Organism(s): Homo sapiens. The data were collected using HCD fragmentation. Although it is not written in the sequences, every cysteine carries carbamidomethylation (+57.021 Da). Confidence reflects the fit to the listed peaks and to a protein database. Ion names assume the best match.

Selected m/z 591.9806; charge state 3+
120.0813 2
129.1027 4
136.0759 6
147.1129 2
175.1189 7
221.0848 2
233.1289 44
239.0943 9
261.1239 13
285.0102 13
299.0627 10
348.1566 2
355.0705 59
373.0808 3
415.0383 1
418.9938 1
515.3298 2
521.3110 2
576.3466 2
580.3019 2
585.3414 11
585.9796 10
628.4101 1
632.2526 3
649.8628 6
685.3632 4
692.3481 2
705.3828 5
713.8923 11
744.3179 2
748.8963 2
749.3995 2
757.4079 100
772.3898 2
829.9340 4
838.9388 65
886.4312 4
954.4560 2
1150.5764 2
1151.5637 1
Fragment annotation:
757.4079  y12^2
838.9388  y13^2
233.1289  a2
261.1239  b2
713.8923  y11^2
585.3414  y9^2
585.9796  precursor-H2O^3
175.1189  y1
136.0759  imm Y
649.8628  y10^2
705.3828  y11-NH3^2
829.9340  y13-H2O^2
521.3110  y8^2
348.1566  b3
515.3298  y4
749.3995  y12-NH3^2 iso1
748.8963  y12-NH3^2
628.4101  y5
Possible peptides:
#1 PYSQEQREQLQVLR	firm
PTMs: none | Elemental formula: C76H124N24O25 | Calculated mass: 1772.9169 Da | Precursor mass error: +1.7 ppm | Share of listed intensity explained: 69% | Cleavages seen: 9 of 13 | Protein's organism: Homo sapiens | Stretches of unproven order: R7-Q9, Q11-L13